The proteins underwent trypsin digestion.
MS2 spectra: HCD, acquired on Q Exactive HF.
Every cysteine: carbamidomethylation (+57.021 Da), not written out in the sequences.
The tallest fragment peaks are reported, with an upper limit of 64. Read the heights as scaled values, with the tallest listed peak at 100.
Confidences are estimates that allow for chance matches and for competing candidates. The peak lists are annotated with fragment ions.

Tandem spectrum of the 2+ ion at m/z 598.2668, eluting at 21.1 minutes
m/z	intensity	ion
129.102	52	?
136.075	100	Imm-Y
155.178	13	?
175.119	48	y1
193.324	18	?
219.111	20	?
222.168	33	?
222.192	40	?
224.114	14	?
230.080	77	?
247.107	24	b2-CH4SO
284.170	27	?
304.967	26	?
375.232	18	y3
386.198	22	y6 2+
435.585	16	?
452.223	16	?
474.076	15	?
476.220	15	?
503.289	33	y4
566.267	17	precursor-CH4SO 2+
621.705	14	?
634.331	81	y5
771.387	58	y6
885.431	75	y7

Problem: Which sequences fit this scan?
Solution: YM(ox)NHMQSLR (0.99)

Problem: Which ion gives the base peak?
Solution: m/z 136.075 is labelled Imm-Y, which refers to the immonium ion of tyrosine.

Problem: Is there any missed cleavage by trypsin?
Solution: Zero.

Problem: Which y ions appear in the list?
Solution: y1, y3, y4, y5, y6 and y7.